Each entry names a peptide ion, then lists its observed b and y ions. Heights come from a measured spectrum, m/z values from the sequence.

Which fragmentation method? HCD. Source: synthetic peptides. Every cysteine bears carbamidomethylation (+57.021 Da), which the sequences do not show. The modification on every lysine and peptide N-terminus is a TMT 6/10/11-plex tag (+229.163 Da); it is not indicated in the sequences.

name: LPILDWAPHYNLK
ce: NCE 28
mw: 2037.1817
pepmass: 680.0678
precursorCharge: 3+
msms:
  343.25: 21  # b(1)
  376.28: 11  # y(1)
  452.27: 12  # y(5)²⁺
  489.36: 8  # y(2)
  500.79: 100  # y(6)²⁺
  536.31: 9  # y(7)²⁺
  553.39: 4  # b(3)
  603.40: 22  # y(3)
  629.35: 49  # y(8)²⁺
  636.87: 22  # b(9)²⁺
  666.48: 4  # b(4)
  686.86: 1  # y(9)²⁺
  718.40: 10  # b(10)²⁺
  766.47: 24  # y(4)
  775.42: 6  # b(11)²⁺
  781.50: 44  # b(5)
  831.96: 5  # b(12)²⁺
  848.47: 18  # y(12)²⁺
  903.52: 7  # y(5)
  967.58: 7  # b(6)
  1000.58: 18  # y(6)
  1038.62: 34  # b(7)
  1071.61: 1  # y(7)

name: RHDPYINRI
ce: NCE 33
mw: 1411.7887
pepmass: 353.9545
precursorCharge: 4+
msms:
  175.11: 3  # b(2)³⁺
  213.46: 5  # b(3)³⁺
  262.17: 6  # b(2)²⁺
  288.20: 3  # y(2)
  319.68: 100  # b(3)²⁺
  368.21: 24  # b(4)²⁺
  386.27: 5  # b(1)
  402.25: 45  # y(3)
  449.74: 14  # b(5)²⁺
  515.33: 15  # y(4)
  523.33: 1  # b(2)
  638.36: 2  # b(3)
  678.39: 1  # y(5)

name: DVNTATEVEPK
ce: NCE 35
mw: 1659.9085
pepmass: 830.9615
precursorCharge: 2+
msms:
  345.20: 25  # b(1)
  376.28: 9  # y(1)
  444.27: 14  # b(2)
  473.33: 100  # y(2)
  558.31: 16  # b(3)
  602.37: 18  # y(3)
  659.36: 11  # b(4)
  701.44: 10  # y(4)
  730.39: 12  # b(5)
  830.48: 5  # y(5)
  931.53: 8  # y(6)
  960.48: 16  # b(7)
  1002.57: 4  # y(7)
  1059.55: 14  # b(8)
  1103.61: 4  # y(8)
  1188.59: 18  # b(9)

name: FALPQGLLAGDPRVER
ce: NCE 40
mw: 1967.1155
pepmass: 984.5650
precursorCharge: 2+
msms:
  175.12: 12  # y(1)
  304.16: 2  # y(2)
  377.24: 49  # b(1)
  403.23: 4  # y(3)
  448.28: 100  # b(2)
  561.36: 57  # b(3)
  656.38: 76  # y(5)
  658.41: 2  # b(4)
  786.47: 6  # b(5)
  843.49: 10  # b(6)
  956.58: 8  # b(7)
  1069.66: 5  # b(8)
  1140.70: 2  # b(9)
  1182.66: 1  # y(11)
  1197.72: 1  # b(10)
  1312.75: 10  # b(11)
  1407.77: 3  # y(13)

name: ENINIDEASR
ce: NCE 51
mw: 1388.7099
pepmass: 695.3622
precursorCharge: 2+
msms:
  175.12: 75  # y(1)
  262.15: 14  # y(2)
  333.19: 30  # y(3)
  359.21: 63  # b(1)
  462.23: 38  # y(4)
  473.26: 100  # b(2)
  577.26: 3  # y(5)
  586.34: 27  # b(3)
  690.34: 2  # y(6)
  700.38: 29  # b(4)
  804.38: 2  # y(7)
  813.47: 1  # b(5)
  928.49: 5  # b(6)